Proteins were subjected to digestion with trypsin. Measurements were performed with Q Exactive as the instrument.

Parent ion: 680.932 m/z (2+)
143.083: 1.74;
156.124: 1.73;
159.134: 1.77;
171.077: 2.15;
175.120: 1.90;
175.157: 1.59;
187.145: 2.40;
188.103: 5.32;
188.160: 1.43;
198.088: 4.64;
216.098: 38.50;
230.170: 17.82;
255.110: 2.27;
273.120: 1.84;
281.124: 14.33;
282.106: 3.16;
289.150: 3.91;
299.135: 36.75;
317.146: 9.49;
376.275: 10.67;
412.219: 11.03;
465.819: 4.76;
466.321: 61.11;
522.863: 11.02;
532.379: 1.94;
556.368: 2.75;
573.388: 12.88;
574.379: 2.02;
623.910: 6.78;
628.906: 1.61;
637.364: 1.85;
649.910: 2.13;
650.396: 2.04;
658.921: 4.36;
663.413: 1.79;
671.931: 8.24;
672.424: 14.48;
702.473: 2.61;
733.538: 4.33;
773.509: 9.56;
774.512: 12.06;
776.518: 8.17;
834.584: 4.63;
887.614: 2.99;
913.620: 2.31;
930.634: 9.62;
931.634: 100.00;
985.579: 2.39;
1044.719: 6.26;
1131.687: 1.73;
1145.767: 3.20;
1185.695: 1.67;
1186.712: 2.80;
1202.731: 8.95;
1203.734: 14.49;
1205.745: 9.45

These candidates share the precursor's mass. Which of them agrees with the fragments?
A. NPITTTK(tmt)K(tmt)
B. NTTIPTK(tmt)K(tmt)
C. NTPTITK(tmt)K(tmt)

Chosen: B (NTTIPTK(tmt)K(tmt)).

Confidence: confident, 99%
Fragment annotation: 188.103: a2 | 198.088: b2-H2O | 216.098: b2 | 230.170: tag ion | 289.150: a3 | 299.135: b3-H2O | 317.146: b3 | 376.275: y1 | 412.219: b4-H2O | 466.321: y4++ | 522.863: y5++ | 556.368: internal PTK(tmt) | 573.388: y6++ | 623.910: y7++ | 671.931: parent-H2O++ | 672.424: parent-NH3++ | 733.538: y2 | 834.584: y3 | 913.620: y4-H2O | 931.634: y4 | 1044.719: y5 | 1145.767: y6